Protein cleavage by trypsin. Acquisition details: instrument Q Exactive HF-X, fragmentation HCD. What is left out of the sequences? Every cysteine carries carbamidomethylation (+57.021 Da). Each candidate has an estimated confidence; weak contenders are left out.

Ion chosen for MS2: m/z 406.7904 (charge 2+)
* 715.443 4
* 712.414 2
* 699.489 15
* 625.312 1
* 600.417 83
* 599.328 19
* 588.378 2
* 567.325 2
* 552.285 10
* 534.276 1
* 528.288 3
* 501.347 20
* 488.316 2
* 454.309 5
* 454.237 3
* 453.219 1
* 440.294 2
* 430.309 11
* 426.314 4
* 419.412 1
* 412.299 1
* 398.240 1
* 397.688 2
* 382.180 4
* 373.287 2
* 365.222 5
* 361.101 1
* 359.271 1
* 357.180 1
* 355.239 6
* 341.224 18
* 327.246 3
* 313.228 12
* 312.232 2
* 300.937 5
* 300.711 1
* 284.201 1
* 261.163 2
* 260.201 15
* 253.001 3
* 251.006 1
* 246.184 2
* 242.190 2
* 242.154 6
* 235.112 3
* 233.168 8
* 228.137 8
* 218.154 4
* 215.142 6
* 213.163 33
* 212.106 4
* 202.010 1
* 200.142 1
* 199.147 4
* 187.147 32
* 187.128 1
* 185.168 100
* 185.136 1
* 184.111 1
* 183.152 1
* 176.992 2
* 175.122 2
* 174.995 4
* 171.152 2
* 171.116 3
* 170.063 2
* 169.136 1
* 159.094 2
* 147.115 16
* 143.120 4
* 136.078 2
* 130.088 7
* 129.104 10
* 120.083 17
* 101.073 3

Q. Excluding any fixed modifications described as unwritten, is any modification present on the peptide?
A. The answer is no.

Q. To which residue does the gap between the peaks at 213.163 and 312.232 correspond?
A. A residue mass of 99.068, that of valine (V), matches the observed gap of 99.069.

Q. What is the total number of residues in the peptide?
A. It contains 8 residues.

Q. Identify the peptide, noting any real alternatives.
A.
  LVVAGLIK - secure, 98%

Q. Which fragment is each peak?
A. a2 at 185.168, y6 at 600.417, b2 at 213.163, y5 at 501.347, internal-VAGL at 341.224, y1 at 147.115, y2 at 260.201, y7 at 699.489, y4 at 430.309, y1-H2O at 129.104, internal-VAG at 228.137, y1-NH3 at 130.088, internal-AGLI at 355.239, internal-AGL at 242.154, internal-VV at 199.147, internal-VA-CO at 143.120, internal-VA at 171.116, b5 at 440.294, internal-VV-CO at 171.152, y2-H2O at 242.190, y3 at 373.287, b3 at 312.232, y6^2 at 300.711, y4-H2O at 412.299, internal-GLI at 284.201
Looks chimeric with: TLAYFAK (2+), giving b2 at 215.142, y2 at 218.154, y3 at 365.222, y4 at 528.288, y5 at 599.328, y6 at 712.414